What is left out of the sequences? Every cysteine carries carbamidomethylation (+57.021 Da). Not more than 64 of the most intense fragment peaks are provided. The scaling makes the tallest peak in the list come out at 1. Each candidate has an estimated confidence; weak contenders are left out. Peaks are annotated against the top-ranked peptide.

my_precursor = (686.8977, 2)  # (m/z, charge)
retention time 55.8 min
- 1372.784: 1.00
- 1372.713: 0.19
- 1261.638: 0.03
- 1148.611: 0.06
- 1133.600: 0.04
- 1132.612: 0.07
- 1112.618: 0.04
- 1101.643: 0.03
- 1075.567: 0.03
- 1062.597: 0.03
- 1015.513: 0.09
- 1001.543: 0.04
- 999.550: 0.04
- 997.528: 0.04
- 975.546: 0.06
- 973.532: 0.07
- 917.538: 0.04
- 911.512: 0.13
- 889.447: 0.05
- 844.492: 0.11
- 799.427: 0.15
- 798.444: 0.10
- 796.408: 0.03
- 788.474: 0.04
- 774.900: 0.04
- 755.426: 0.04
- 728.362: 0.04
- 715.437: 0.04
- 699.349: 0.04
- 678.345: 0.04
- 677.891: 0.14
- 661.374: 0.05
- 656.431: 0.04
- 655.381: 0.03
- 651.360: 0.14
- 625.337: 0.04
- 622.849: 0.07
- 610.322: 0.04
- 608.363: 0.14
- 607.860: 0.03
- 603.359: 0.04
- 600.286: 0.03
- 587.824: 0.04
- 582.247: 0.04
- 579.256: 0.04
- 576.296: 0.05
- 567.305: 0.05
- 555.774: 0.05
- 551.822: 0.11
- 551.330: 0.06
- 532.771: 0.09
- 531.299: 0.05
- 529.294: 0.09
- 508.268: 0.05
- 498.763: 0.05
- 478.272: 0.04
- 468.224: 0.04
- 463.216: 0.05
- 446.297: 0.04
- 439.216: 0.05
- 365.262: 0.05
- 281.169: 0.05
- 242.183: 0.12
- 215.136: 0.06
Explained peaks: y4 at 446.297; y9-18^2+ at 478.272; b10-18^2+ at 498.763; b5 at 529.294; y11^2+ at 607.860; y6 at 656.431; p-18^2+ at 677.891; b7-18 at 699.349; b8-18 at 796.408; y8 at 844.492; y9 at 973.532; y10 at 1101.643; p at 1372.784
Proposed peptide: GTLKEGMPISLVK (99%)
PTMs: none
Molecular formula: C61H109N15O18S
Theoretical neutral mass: 1371.7796 Da
Error: +0.9 ppm
Bond coverage: 6 of 12
Protein: Large ribosomal subunit assembly factor BipA (bipA, A0A1M5JGF5)
Location: 227-239
Measured neutral mass: 1371.781 Da

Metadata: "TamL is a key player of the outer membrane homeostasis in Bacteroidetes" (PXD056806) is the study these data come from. The biological material was derived from Flavobacterium johnsoniae. Conditions of this sample: medium: CYE medium. The digestion used trypsin. What were the spectra measured on? timsTOF Pro.